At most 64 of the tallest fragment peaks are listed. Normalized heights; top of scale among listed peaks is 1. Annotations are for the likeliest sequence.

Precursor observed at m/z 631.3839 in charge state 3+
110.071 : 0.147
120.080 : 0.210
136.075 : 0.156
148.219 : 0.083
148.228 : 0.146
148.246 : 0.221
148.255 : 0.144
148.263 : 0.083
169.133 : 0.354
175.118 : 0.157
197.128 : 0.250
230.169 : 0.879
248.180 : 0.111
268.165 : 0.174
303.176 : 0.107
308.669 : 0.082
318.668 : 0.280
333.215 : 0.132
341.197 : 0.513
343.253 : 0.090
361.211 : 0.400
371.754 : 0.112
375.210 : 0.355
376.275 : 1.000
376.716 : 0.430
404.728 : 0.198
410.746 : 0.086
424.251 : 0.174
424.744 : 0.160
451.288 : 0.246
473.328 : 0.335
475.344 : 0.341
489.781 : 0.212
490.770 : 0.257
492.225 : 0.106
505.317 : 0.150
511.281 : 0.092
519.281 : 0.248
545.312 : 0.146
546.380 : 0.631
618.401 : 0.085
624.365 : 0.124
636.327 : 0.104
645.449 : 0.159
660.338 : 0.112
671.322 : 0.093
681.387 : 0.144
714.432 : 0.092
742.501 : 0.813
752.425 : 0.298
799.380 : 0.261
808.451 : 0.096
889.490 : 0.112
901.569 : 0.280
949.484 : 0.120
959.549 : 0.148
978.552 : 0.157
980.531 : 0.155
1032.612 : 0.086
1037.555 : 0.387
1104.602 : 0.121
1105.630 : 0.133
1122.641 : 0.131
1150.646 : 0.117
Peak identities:
ion	m/z
y1 +K(+229.16)	376.275
y2 +V	475.344
y3 +A	546.380
y4 +V	645.449
y5 +P	742.501
y5 2+	371.754
b2 +(+229.16)-GH	424.251
b3 +S	511.281
b4 +L	624.365
b5 +G	681.387
b5 2+	341.197
b6 +A	752.425
b6 2+	376.716
b8 +LD	980.531
b8 2+	490.770
b9 +G	1037.555
b9 2+	519.281
b10 +I	1150.646
y8-H2O 2+	505.317
a10	1122.641
int(PV-CO)	169.133
int(PV)	197.128
int(GIP)	268.165
H immonium	110.071
cleaved tag	230.169
Potential peptides: {"(+229.16)-GHSLGALDGIPVAVK(+229.16)": "very high"}
Chemical formula: C80[13C]8H148N20[15N]2O23
Calculated mass: 1891.1297 Da
Cleavages seen: 12 of 14
Protein's organism: Felis catus
Observed mass: 1891.130 Da
Residues the ladder does not order: G1-H2, L7-D8

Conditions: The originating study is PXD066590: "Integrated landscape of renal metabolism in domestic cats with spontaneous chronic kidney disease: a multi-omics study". The sample under study is from Felis catus. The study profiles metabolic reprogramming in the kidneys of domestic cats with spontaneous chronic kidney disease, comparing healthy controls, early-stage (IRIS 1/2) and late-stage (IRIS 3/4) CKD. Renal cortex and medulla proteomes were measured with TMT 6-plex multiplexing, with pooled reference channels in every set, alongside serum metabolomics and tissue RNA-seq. Experimental condition: material: kidney cortex. Peptides were produced with trypsin as the protease. The instrument was Orbitrap Fusion Lumos.